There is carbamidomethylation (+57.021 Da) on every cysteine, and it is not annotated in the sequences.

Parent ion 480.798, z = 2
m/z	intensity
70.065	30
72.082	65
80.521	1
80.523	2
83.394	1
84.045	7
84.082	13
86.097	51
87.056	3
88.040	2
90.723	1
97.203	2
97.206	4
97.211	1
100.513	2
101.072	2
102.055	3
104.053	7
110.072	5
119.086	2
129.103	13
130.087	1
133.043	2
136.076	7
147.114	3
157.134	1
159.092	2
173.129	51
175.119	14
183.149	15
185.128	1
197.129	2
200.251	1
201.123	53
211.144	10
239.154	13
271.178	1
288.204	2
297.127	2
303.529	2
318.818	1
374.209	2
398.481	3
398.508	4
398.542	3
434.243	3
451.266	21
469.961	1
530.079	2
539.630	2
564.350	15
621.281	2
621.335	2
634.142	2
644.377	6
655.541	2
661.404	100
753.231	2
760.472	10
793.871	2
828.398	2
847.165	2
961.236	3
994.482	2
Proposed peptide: SLVPIYLR (prob. 99%)
PTMs: none
Molecular formula: C46H77N11O11
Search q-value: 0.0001
Observed mass: 959.581 Da
Order not shown by the fragments: S1-L2
Annotation:
- y1, 175.12
- y2, 288.20
- y3, 451.27
- y4, 564.35
- y5, 661.40
- y6, 760.47
- b2, 201.12
- y2-NH3, 271.18
- y3-NH3, 434.24
- y5-NH3, 644.38
- a2, 173.13
- int. PI-CO, 183.15
- int. VP, 197.13
- int. PI, 211.14
- int. PIY, 374.21
- immonium P, 70.07
- immonium V, 72.08
- immonium L/I, 86.10
- immonium Y, 136.08

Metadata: This one is from Schistosoma mansoni. Sample conditions: material: esophageal fragment; time: adult, 45 days after mouse infection. The sample was digested using trypsin.